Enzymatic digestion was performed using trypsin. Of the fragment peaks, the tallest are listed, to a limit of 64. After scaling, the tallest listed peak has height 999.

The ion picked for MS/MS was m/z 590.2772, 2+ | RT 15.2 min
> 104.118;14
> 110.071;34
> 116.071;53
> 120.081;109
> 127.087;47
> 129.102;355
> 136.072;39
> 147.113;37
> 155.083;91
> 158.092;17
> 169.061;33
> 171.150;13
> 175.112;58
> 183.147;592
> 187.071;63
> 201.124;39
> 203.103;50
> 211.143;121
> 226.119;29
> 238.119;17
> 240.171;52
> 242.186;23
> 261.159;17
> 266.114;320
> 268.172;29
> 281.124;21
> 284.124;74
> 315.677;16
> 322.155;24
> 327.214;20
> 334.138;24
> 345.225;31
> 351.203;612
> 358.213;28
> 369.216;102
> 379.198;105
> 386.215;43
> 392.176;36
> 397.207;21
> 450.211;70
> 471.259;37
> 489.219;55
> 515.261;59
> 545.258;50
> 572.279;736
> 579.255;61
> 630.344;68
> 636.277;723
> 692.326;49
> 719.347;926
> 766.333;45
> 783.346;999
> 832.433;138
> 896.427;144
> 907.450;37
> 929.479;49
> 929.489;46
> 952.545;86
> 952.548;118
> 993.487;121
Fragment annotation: y2 +M[+15.9949]R = 322.155 | y3 +Q = 450.211 | y4 +E = 579.255 | y5 +G = 636.277 | y6 +F = 783.346 | y6(2+) = 392.176 | y7 +I = 896.427 | y8 +P = 993.487 | b2 +EG = 187.071 | b3 +P = 284.124 | b4 +I = 397.207 | y1-NH3 = 158.092 | y3-CH4SO = 386.215 | y4-CH4SO = 515.261 | y5-CH4SO = 572.279 | y6-CH4SO = 719.347 | y7-CH4SO = 832.433 | y8-CH4SO = 929.479 | b2-H2O = 169.061 | b3-H2O = 266.114 | b4-H2O = 379.198 | a4 = 369.216 | int FGE = 334.138 | int PIF = 358.213 | immonium F = 120.081
Likeliest peptide: EGPIFGEQM[+15.9949]R
Estimated probability: 99%
Alternatives: -
Modifications: oxidation on M9 | Explained intensity: 63% | Bonds covered: 7 of 9 | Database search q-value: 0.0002 | Observed mass: 1178.540 Da